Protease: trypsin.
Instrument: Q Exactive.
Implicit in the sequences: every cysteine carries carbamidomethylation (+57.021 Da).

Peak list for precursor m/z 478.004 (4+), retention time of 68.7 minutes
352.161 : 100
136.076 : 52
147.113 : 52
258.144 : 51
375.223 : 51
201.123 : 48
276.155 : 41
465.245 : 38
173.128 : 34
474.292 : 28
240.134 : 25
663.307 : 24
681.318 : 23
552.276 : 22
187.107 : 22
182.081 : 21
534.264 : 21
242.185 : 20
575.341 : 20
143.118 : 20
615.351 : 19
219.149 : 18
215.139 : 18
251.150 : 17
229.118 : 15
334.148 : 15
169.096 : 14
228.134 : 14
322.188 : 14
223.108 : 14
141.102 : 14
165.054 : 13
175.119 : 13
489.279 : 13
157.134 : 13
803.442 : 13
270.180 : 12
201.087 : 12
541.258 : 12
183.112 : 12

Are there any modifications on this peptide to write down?
The answer is no.

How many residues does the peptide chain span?
17 residues.

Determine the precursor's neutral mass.
The neutral mass is 1907.987 Da, from (m/z − 1.00728) × 4.

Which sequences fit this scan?
DVHISEPAEKDITVVEK
Reliability: secure, 99%

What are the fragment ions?
352.161	b3
147.113	y1
258.144	y2-18
375.223	y3
201.123	int. IS
276.155	y2
465.245	b4
173.128	int. IS-28
474.292	y4
663.307	b6-18
681.318	b6
552.276	b5
187.107	a2
534.264	b5-18
575.341	y5
215.139	int. IT
251.150	int. HI
229.118	int. DI
334.148	b3-18
169.096	int. PA
141.102	int. PA-28
201.087	int. AE
541.258	int. PAEKD
183.112	int. IS-18

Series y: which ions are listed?
y1, y2, y3, y4 and y5.

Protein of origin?
Titin isoform X1 (ttn.1, A0AC58GHJ4), residues 2574 to 2590.